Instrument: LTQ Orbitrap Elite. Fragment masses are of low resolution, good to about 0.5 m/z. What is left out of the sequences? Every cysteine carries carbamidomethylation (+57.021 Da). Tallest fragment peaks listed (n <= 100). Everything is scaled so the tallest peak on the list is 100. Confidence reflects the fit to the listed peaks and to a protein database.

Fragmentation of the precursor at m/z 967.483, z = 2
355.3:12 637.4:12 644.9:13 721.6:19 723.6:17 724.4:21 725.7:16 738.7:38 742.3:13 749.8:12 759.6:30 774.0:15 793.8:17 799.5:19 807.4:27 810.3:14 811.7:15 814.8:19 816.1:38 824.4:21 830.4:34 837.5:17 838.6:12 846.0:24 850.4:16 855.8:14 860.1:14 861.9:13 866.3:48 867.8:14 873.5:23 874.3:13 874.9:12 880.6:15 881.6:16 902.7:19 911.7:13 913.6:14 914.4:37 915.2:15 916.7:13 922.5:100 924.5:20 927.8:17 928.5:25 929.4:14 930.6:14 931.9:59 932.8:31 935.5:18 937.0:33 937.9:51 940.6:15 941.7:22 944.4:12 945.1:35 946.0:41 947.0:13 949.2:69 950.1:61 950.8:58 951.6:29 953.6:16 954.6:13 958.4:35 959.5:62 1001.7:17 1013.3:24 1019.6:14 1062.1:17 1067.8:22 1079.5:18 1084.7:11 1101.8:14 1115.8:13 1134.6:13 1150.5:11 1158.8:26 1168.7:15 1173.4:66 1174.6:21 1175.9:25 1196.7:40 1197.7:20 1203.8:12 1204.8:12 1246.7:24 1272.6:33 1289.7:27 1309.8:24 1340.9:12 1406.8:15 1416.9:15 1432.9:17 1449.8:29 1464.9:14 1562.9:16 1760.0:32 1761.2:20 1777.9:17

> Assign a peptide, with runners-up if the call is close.
ILQLCMGNHELYMRR
P(correct): 99%

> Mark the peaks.
1196.7 b10+, 738.7 y5+, 958.4 precursor-H2O++, 1760.0 b14+, 759.6 b6+, 1175.9 y9+, 1309.8 b11+, 1067.8 b9+, 1197.7 b10+ isotope, 1761.2 b14+ isotope, 799.5 b7-NH3+, 721.6 y5-NH3+, 1562.9 y12-NH3+, 1168.7 a10+, 930.6 b8+, 913.6 b8-NH3+, 355.3 b3+

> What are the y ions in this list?
y5 and y9.

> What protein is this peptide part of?
Ezrin (Ezr, P26040), residues 280 to 294.

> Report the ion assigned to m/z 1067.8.
m/z 1067.8 corresponds to b9+, i.e. the first 9 residues (ILQLCMGNH), charge 1+.

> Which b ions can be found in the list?
b3, b6, b8, b9, b10, b11 and b14.